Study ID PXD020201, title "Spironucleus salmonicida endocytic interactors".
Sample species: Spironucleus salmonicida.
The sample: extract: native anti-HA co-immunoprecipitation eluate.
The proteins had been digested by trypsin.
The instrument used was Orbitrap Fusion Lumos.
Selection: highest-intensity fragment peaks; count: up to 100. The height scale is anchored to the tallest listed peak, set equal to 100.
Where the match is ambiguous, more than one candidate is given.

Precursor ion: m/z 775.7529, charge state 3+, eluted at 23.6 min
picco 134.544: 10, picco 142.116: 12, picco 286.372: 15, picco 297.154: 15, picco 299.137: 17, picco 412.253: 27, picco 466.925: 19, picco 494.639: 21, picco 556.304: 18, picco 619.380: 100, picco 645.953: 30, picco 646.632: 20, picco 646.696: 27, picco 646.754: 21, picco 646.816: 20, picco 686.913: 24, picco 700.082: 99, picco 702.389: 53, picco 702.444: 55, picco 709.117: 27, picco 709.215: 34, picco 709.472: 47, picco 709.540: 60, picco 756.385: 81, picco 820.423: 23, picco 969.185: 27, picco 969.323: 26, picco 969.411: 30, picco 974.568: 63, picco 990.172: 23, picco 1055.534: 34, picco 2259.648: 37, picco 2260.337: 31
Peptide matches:
1. KVPEPLPAAAPAQEAVAESGPPAK [0.60]
Neutral mass: 2324.237 Da
Assigned peaks: y8 (756.385) | b10 (974.568) | y11 (1055.534) | y4 (412.253) | y6 (556.304)